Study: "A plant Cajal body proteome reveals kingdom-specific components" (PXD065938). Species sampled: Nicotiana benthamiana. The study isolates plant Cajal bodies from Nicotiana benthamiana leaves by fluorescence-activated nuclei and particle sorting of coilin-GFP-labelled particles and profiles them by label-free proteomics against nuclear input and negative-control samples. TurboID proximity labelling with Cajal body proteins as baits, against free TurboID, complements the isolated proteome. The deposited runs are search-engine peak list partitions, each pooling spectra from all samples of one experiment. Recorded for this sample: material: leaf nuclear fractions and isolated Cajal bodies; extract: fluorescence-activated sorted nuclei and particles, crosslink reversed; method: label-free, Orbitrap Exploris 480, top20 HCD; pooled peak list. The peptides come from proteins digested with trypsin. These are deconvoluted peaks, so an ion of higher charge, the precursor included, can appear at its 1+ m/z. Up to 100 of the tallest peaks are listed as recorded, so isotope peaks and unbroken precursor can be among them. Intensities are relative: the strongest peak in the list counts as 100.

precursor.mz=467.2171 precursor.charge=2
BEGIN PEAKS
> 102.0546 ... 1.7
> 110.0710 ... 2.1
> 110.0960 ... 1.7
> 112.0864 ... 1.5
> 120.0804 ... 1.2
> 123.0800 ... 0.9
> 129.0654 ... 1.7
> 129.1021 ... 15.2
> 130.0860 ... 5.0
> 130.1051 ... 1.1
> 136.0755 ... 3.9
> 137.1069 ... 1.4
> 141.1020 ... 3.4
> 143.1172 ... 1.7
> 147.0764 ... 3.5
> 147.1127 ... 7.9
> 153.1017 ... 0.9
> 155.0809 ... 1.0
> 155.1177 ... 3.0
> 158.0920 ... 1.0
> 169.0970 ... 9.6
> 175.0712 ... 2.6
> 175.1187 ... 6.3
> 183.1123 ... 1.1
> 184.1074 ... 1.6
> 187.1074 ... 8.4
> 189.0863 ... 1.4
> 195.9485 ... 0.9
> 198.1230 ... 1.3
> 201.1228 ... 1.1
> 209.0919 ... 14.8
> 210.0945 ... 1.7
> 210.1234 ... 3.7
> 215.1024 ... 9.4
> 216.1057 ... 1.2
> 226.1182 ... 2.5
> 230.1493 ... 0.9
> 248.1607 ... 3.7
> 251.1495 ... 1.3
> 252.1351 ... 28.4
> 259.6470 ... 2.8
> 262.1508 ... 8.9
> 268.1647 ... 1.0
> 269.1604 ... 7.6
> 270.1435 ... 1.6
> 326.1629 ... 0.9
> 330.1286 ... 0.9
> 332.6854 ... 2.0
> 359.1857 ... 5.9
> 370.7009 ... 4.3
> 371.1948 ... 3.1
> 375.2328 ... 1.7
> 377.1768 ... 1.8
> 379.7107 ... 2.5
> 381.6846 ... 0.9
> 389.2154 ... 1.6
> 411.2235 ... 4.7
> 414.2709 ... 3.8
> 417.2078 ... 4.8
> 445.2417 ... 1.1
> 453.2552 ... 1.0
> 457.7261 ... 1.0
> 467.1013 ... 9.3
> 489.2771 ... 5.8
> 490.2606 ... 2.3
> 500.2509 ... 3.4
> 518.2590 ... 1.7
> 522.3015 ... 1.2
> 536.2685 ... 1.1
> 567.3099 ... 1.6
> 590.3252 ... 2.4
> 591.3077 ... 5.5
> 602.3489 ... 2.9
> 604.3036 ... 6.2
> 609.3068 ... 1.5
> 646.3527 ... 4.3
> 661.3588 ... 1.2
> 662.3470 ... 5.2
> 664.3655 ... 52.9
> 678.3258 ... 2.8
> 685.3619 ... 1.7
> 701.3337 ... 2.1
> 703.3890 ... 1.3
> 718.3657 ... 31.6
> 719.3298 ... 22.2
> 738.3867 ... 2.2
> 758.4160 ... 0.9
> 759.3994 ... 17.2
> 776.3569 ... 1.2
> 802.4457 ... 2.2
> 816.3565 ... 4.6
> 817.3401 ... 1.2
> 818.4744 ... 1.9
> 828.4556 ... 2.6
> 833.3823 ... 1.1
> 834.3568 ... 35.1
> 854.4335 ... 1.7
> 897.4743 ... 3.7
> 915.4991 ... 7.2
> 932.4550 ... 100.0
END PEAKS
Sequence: VDDDNLSR [99%]
Elemental formula: C36H60N12O17
Monoisotopic mass: 932.4199 Da
Mass error: -0.3 ppm
Share of listed intensity explained: 19%
Bonds covered: 7 of 7
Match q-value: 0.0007
Measured neutral mass: 932.420 Da
Marked peaks: 175.1187 [y1]; 262.1508 [y2]; 375.2328 [y3]; 489.2771 [y4]; 604.3036 [y5]; 719.3298 [y6]; 834.3568 [y7]; 215.1024 [b2]; 330.1286 [b3]; 158.0920 [y1-NH3]; 187.1074 [a2]; 112.0864 [immonium R-NH3]; 216.1057 [b2 iso1]